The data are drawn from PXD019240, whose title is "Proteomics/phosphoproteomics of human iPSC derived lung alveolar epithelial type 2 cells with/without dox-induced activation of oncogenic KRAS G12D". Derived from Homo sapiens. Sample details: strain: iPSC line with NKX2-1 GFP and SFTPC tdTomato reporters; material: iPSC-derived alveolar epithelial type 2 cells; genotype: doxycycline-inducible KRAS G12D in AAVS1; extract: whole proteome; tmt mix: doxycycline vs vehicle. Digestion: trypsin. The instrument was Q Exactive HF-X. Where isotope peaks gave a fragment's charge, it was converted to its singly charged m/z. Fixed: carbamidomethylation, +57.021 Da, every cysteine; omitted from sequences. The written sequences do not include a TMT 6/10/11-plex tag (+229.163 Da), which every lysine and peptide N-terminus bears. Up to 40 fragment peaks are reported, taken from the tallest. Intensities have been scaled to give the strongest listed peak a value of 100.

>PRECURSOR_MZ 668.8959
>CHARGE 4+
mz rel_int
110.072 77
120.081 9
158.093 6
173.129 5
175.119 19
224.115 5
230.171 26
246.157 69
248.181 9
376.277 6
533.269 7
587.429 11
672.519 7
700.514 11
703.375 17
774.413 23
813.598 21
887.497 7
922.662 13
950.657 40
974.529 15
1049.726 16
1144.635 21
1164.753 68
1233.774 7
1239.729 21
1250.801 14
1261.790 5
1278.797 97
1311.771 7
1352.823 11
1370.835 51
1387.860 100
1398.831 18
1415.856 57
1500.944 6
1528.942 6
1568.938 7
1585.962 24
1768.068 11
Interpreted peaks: 175.119 (y1 +R), 246.157 (y2 +A), 533.269 (y5 +TAD), 703.375 (y7 +GL), 774.413 (y8 +A), 887.497 (y9 +I), 974.529 (y10 +S), 1144.635 (y12 +GI), 587.429 (b1 +K), 700.514 (b2 +I), 813.598 (b3 +L), 950.657 (b4 +H), 1049.726 (b5 +V), 1164.753 (b6 +D), 1278.797 (b7 +N), 1415.856 (b8 +H), 1528.942 (b9 +I), 1585.962 (b10 +G), 158.093 (y1-NH3), 1398.831 (b8-NH3), 1568.938 (b10-NH3), 1768.068 (b12-H2O), 672.519 (a2), 922.662 (a4), 1250.801 (a7), 1387.860 (a8), 1500.944 (a9), 110.072 (imm H), 230.171 (whole tag)
Potential peptides:
* KILHVDNHIGISIAGLTADAR | 99%
Modifications: only the fixed ones
Formula: C113[13C]8H204N32[15N]2O33
Calculated mass: 2671.5539 Da
Explained intensity: 86%
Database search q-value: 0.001
Protein match: Proteasome subunit alpha type-1 (PSMA1, P25786)
Position in protein: 62-82
Organism: Homo sapiens
Neutral mass: 2671.554 Da